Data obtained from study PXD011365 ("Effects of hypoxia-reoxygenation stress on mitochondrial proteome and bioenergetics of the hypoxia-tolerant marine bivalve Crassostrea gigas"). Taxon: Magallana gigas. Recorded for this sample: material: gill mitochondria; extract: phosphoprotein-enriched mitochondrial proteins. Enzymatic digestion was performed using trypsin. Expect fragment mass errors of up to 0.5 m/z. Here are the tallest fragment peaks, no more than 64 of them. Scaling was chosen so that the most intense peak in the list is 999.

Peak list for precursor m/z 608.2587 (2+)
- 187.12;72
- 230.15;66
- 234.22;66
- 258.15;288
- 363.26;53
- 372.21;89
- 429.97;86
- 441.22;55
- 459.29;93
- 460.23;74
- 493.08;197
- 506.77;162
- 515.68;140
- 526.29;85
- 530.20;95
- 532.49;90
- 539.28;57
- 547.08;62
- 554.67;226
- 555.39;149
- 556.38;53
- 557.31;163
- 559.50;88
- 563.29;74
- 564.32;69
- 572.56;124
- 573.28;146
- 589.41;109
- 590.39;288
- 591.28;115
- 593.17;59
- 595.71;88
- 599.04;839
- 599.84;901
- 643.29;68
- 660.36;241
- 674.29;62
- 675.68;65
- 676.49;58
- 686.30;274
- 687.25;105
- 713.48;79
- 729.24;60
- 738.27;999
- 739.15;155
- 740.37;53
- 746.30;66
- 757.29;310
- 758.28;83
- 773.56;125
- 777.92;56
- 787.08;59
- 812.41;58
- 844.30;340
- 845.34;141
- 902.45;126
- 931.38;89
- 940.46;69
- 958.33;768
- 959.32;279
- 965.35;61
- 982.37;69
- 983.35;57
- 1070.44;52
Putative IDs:
1. AWNSAC[+57.0215]YESK - 99%
Modifications: carbamidomethylation on C6 | Chemical formula: C52H74N14O18S | Calculated mass: 1214.5026 Da | Share of listed intensity explained: 41% | Backbone bonds with an ion: 7 of 9 | Measured neutral mass: 1214.503 Da | Order not fixed by the main ion series: A1-W2, S9-K10
What each peak is: a2 at 230.15; y2 at 234.22; b2 at 258.15; y3 at 363.26; b3 at 372.21; b4-H2O at 441.22; b4 at 459.29; y4 at 526.29; b5 at 530.20; prec-H2O^2 at 599.04; y5 at 686.30; y5 iso1 at 687.25; y6 at 757.29; y6 iso1 at 758.28; y7 at 844.30; y7 iso1 at 845.34; y8-H2O at 940.46; y8 at 958.33; y8 iso1 at 959.32; b8-NH3 at 965.35; b8 at 982.37